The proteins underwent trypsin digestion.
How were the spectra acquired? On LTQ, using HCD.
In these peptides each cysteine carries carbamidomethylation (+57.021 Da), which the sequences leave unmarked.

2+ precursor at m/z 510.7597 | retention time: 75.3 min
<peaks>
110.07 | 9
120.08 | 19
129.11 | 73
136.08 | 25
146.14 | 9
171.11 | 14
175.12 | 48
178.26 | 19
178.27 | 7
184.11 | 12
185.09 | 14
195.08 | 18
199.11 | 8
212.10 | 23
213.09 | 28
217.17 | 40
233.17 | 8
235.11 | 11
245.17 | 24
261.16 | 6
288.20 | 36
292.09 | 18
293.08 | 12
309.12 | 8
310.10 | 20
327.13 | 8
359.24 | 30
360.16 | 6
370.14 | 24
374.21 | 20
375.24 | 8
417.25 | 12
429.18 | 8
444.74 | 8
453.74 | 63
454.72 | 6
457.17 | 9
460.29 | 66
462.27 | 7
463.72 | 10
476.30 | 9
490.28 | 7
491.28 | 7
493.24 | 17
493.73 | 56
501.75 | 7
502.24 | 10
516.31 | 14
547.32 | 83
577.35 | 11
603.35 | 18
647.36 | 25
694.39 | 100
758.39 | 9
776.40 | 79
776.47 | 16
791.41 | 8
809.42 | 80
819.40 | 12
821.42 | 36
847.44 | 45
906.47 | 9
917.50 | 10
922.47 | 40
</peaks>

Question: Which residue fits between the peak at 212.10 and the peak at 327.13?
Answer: The gap comes to 115.03. The residue that fits is aspartate (D), residue mass 115.03.

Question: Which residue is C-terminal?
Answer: Residue: arginine (R).

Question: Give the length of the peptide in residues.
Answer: Number of residues: 9.

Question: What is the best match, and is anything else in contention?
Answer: NPDFSTAIR
Posterior probability: 99%

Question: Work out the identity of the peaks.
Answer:
  120.08 immonium F
  175.12 y1
  184.11 a2
  185.09 internal-PD-CO
  195.08 b2-NH3
  212.10 b2
  213.09 internal-PD
  235.11 internal-FS
  288.20 y2
  309.12 b3-H2O
  310.10 b3-NH3
  327.13 b3
  359.24 y3
  360.16 internal-PDF
  444.74 y8-H2O^2
  453.74 y8^2
  457.17 b4-NH3
  460.29 y4
  501.75 parent-H2O^2
  502.24 parent-NH3^2
  547.32 y5
  694.39 y6
  791.41 y7-H2O
  809.42 y7
  906.47 y8